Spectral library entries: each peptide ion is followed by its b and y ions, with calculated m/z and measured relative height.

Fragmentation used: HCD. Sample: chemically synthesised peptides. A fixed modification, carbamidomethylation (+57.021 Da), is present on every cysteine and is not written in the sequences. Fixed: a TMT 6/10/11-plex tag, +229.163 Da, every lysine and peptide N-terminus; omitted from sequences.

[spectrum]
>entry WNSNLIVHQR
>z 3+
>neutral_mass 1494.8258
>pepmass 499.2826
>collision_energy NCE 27
   ProductMz  Abundance %          Ion
    175.1190            5           y1
    220.6219           12        y3 2+
    270.1561           18        y4 2+
    303.1775           10           y2
    326.6981           13        y5 2+
    383.2401            6        y6 2+
    416.2495            1           b1
    440.2365           45           y3
    483.7776            3        y8 2+
    530.2924           11           b2
    539.3049          100           y4
    597.3351            3        b8 2+
    617.3245           12           b3
    652.3889           43           y5
    661.3644            1        b9 2+
    731.3674           52           b4
    765.4730            8           y6
    844.4515           41           b5
    879.5159            2           y7
    957.5355            9           b6
   1056.6040            3           b7

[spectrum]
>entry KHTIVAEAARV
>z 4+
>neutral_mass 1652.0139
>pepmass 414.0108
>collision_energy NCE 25
   ProductMz  Abundance %          Ion
    118.0863            1           y1
    208.6344            2        y4 2+
    242.1672            2        b2 3+
    274.1874            2           y2
    275.8498           17        b3 3+
    308.6743            3        y6 2+
    313.5444           17        b4 3+
    345.2245           12           y3
    346.5672           14        b5 3+
    358.2085            3        y7 2+
    362.7471           17        b2 2+
    370.2463            6        b6 3+
    413.2710           84        b3 2+
    416.2616           39           y4
    469.8130          100        b4 2+
    519.3472           32        b5 2+
    545.3042           36           y5
    554.8658           17        b6 2+
    616.3413           50           y6
    619.3871            6        b7 2+
    715.4097           19           y7

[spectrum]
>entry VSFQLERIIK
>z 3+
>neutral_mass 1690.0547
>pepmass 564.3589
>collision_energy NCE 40
   ProductMz  Abundance %          Ion
    329.2386           39           b1
    376.2757          100           y1
    379.7761           51        y4 2+
    416.2707           30           b2
    444.2974            5        y5 2+
    489.3598           84           y2
    500.8394            4        y6 2+
    545.3163           53        b7 2+
    563.3391           47           b3
    564.8687           24        y7 2+
    601.8584            9        b8 2+
    602.4438           63           y3
    638.4030            9        y8 2+
    658.4004           13        b9 2+
    681.9189           67        y9 2+
    691.3976           71           b4
    804.4817           25           b5
    933.5243           16           b6

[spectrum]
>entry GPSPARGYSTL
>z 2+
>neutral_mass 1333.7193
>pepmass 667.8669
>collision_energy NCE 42
   ProductMz  Abundance %          Ion
    132.1019           15           y1
    233.1496           33           y2
    287.1917           74           b1
    320.1816            5           y3
    384.2444           13           b2
    398.2374           34        b6 2+
    426.7481            8        b7 2+
    471.2765          100           b3
    483.2449            1           y4
    508.2798            5        b8 2+
    551.7958           10        b9 2+
    568.3292            2           b4
    602.3196           11       b10 2+
    639.3663           41           b5
    696.3675            7           y6
    767.4046            2           y7
    864.4574           17           y8
    951.4894            7           y9
   1048.5422           24          y10

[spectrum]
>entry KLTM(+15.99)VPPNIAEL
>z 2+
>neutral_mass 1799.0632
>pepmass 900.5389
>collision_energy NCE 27
   ProductMz  Abundance %          Ion
    261.1445            2           y2
    332.1816            1           y3
    445.2657            2           y4
    572.8619           13        b6 2+
    587.4281            5           b1
    656.3614            5           y6
    678.4097           60        b8 2+
    700.5121            4           b2
    734.9517           97        b9 2+
    753.4141          100           y7
    770.4703           79       b10 2+
    801.5599            3           b3
    834.9916           93       b11 2+
    852.4825            3           y8
    948.5953           13           b4
   1047.6637           71           b5
   1144.7164            1           b6
   1355.8121            3           b8
   1468.8961            2           b9
   1539.9333            2          b10

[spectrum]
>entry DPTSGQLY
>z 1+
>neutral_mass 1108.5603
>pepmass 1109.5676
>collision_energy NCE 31
   ProductMz  Abundance %          Ion
    182.0812            2           y1
    295.1652            2           y2
    345.1971          100           b1
    442.2499            7           b2
    543.2976           21           b3
    567.2773            3           y5
    630.3297           18           b4
    687.3511           24           b5
    765.3777           28           y7
    815.4097           93           b6
    928.4937           40           b7

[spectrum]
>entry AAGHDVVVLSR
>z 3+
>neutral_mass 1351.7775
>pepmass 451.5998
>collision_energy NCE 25
   ProductMz  Abundance %          Ion
    175.1190            2           y1
    262.1510            2           y2
    283.6660           20        b4 2+
    341.1795          100        b5 2+
    375.2350            9           y3
    390.7137           52        b6 2+
    429.2659           11           b3
    440.2479           22        b7 2+
    462.7667            2        y8 2+
    474.3035           28           y4
    489.7821            5        b8 2+
    566.3248            2           b4
    573.3719           30           y5
    672.4403           10           y6
    681.3517            2           b5
    787.4672            9           y7

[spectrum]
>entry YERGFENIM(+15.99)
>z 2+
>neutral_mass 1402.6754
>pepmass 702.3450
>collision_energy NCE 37
   ProductMz  Abundance %          Ion
    166.0532           64           y1
    279.1373            6           y2
    368.2030            6        b4 2+
    393.2336           13           b1
    441.7372            6        b5 2+
    506.2585           53        b6 2+
    522.2761           21           b2
    563.2800          100        b7 2+
    619.8220           17        b8 2+
    678.3773            4           b3
    735.3987            2           b4
    882.4671            3           b5
   1011.5097           11           b6
   1125.5526           25           b7

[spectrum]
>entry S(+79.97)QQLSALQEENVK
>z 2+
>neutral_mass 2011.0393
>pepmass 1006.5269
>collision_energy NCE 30
   ProductMz  Abundance %          Ion
    376.2757          100           y1
    397.1686           37           b1
    475.3441           28           y2
    525.2272            4           b2
    589.3871           38           y3
    653.2857           23           b3
    718.4297           27           y4
    766.3698           24           b4
    808.4463            3       y12 2+
    847.4723           25           y5
    853.4018            5           b5
    924.4389            7           b6
    975.5308           29           y6
   1037.5229           11           b7
   1088.6149           22           y7
   1159.6520           20           y8
   1165.5815            5           b8
   1246.6841           31           y9
   1294.6241            4           b9
   1359.7681           14          y10
   1423.6667            3          b10
   1487.8267            7          y11
   1537.7097            2          b11
   1615.8853            7          y12
   1636.7781            2          b12

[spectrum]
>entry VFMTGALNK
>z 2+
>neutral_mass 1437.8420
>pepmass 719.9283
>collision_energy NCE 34
   ProductMz  Abundance %          Ion
    329.2386          100           b1
    376.2757           37           y1
    476.3070           64           b2
    490.3187           38           y2
    603.4027           27           y3
    607.3475           37           b3
    674.4398           13           y4
    708.3952           27           b4
    731.4613           41           y5
    765.4167           14           b5
    832.5090           41           y6
    836.4538           26           b6
    949.5378           16           b7
    963.5494           24           y7
   1063.5808           10           b8
   1110.6179           52           y8